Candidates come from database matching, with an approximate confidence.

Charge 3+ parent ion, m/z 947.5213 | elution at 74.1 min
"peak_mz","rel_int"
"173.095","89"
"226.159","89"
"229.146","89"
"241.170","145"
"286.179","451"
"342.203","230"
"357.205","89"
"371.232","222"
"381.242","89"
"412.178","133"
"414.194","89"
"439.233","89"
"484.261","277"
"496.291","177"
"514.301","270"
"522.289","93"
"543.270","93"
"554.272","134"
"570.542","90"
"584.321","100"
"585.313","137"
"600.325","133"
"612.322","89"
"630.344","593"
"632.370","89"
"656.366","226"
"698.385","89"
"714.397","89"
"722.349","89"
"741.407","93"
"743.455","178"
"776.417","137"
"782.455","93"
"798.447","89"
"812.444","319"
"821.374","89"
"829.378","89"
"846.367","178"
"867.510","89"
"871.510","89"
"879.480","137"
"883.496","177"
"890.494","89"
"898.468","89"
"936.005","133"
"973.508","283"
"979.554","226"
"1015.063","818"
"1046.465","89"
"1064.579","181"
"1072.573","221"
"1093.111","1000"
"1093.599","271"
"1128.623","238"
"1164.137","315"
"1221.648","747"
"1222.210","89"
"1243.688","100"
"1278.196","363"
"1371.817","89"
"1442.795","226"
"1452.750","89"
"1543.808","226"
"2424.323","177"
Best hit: TALLDAAGVASLLTTAEAVVTEIPKEEK - 99%
PTMs: none
Chemical formula: C125H214N30O44
Mass error: -0.3 ppm
Explained intensity: 63%
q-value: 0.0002
Neutral mass: 2839.542 Da
Order taken from the database: T1-A2, L13-T14, A16-V19, T21-I23, P24-K28
Labelled peaks:
  173.10 b2
  286.18 b3
  342.20 LLD internal
  371.23 VASL internal
  381.24 b4-H2O
  585.31 b6
  630.34 y5
  656.37 b7
  812.44 b9
  879.48 y16^2
  883.50 b10
  936.01 y17^2
  973.51 y8
  979.55 y18^2
  1015.06 y19^2
  1064.58 y20^2
  1072.57 y9
  1093.11 y21^2
  1128.62 y22^2
  1164.14 y23^2
  1221.65 y24^2
  1278.20 y25^2
  1442.80 y13
  1543.81 y14
  2424.32 y24-H2O

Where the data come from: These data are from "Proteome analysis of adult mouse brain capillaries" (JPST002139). The sample comes from Mus musculus. The digest was prepared with trypsin. The peptides were measured on TripleTOF 5600.